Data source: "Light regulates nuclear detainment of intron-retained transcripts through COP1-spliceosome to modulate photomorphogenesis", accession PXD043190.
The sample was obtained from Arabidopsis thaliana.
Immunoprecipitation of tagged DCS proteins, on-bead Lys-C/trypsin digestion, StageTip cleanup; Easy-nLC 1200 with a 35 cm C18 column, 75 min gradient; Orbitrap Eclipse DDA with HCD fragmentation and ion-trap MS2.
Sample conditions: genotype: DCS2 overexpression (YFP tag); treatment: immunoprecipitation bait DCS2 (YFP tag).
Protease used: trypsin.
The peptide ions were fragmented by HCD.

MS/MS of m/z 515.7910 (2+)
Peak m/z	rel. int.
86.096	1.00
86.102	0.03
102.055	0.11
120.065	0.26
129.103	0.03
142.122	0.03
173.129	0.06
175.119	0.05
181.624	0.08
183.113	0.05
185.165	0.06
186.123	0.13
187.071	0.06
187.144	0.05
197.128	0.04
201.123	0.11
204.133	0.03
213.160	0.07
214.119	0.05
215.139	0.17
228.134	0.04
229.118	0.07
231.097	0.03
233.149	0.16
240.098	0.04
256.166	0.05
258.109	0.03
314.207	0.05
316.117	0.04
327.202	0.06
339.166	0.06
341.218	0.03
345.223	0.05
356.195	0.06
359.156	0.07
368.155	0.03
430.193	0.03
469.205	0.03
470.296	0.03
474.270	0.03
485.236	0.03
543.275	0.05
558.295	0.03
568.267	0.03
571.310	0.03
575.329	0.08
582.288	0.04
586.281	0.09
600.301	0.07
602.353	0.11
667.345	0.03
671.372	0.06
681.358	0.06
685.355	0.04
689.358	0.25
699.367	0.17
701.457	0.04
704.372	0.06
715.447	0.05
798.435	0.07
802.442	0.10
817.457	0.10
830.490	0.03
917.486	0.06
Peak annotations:
* 120.065 = y1 +T
* 233.149 = y2 +L
* 917.486 = y9
* 215.139 = b2 +IT
* 543.275 = b5 +EQA
* 600.301 = b6 +G
* 699.367 = b7 +V
* 798.435 = b8 +V
* 102.055 = y1-H2O
* 314.207 = y3-H2O
* 470.296 = y5-H2O
* 197.128 = b2-H2O
* 582.288 = b6-H2O
* 681.358 = b7-H2O
* 187.144 = a2
* 671.372 = a7
* 185.165 = VL-CO internal
* 213.160 = VL internal
* 228.134 = AGV internal
* 231.097 = TE internal
* 240.098 = EQ-H2O internal
* 256.166 = GVV internal
* 258.109 = EQ internal
* 327.202 = AGVV internal
* 356.195 = QAGV internal
* 359.156 = TEQ internal
* 430.193 = TEQA internal
* 86.096 = immonium L/I
Best hit: ITEQAGVVLT (confidence 0.99)
Calculated mass: 1029.5706 Da | Mass error: -3.1 ppm | Matched intensity: 58% | Neutral mass: 1029.567 Da | Order taken from the database: E3-A5